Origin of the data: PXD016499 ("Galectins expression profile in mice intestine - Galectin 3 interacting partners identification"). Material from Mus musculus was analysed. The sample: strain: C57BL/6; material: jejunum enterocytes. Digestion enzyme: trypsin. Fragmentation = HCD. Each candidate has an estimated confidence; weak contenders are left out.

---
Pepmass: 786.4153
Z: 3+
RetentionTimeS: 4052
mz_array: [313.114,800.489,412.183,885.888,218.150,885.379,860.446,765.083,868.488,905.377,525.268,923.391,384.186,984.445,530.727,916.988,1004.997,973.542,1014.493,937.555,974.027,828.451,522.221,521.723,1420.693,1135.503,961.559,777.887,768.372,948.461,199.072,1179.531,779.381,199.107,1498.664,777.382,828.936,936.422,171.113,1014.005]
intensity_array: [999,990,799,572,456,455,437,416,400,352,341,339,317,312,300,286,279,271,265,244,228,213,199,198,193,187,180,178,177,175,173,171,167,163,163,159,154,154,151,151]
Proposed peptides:
1. (+26)-DGNVLLHEM(ox)QIQHPTASLIAK, 75%
2. something else, 25%
Neutral mass: 2356.224 Da
Fragment assignments: PT-28 internal 171.113, b2 199.072, PT internal 199.107, y2 218.150, b3 313.114, a4 384.186, b4 412.183, b5 525.268, precursor-64^3 765.083, b13^2 779.381, y8 800.489, y15-64^2 828.451, y15^2 860.446, y16^2 916.988, y9 937.555, b17-18^2 948.461, y17^2 973.542, b18-18^2 1004.997, b18^2 1014.005, b12 1420.693